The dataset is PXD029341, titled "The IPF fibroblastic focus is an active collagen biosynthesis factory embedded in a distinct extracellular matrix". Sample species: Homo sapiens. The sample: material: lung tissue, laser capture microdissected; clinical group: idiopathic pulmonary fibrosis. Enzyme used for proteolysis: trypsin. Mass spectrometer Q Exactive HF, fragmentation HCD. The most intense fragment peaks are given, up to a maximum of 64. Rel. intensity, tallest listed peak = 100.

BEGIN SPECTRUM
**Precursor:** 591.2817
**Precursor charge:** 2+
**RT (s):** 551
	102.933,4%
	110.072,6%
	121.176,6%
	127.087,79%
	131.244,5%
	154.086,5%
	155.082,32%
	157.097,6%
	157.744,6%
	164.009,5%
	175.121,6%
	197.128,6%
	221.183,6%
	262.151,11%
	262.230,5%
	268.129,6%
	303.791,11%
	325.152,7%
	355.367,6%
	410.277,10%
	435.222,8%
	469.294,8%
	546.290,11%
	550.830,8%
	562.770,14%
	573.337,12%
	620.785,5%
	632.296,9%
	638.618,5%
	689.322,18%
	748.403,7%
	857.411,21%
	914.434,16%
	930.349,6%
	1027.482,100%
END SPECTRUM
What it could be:
#1 GPP(ox)GP(ox)QGDP(ox)GVR	40%
Precursor neutral mass: 1180.549 Da
Matched peaks: 175.121 = y1 +R; 857.411 = y8; 914.434 = y9 +G; 1027.482 = y10 +P(ox); 562.770 = y11^2 +P; 155.082 = b2 +GP; 268.129 = b3 +P(ox); 325.152 = b4 +G; 127.087 = a2; 157.097 = int(GV)